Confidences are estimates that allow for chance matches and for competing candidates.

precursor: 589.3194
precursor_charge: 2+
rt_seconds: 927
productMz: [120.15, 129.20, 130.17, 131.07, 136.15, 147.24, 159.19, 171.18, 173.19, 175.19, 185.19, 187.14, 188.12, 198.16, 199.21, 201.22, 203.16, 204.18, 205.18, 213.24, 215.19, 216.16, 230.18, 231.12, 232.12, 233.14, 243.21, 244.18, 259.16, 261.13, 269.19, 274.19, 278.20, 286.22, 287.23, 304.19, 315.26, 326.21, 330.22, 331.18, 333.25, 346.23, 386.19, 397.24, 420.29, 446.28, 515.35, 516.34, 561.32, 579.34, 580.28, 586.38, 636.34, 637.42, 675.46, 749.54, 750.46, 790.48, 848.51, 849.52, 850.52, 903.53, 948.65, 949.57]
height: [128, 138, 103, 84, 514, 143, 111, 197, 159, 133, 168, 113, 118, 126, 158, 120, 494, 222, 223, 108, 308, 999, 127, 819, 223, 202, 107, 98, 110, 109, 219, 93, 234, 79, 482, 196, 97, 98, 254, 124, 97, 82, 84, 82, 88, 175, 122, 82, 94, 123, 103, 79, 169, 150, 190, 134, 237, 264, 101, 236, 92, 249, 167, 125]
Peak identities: 147.24: y1 +K, 333.25: y3 +SV, 420.29: y4 +S, 636.34: y6 +SE, 749.54: y7 +I, 848.51: y8 +V, 231.12: b2 +TE, 330.22: b3 +V, 129.20: y1-H2O, 315.26: y3-H2O, 213.24: b2-H2O, 203.16: a2
Interpretation: TEVVISESSVK, probability 0.99
Molecular formula: C50H88N12O20; Calculated monoisotopic mass: 1176.6238 Da; Intensity explained: 22%; Protein: Uncharacterized protein LOC409665 isoform X1 (LOC409665, A0A7M7MUX1); Protein's organism: Apis mellifera; Measured neutral mass: 1176.624 Da

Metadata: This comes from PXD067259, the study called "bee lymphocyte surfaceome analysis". Material from Apis mellifera was analysed. The sample: material: hemocytes; extract: cell-surface tryptic shaving peptides. enzyme=trypsin. Instrument = Orbitrap Exploris 240; fragmentation = HCD. The fragment scans are low resolution (about ±0.5 m/z).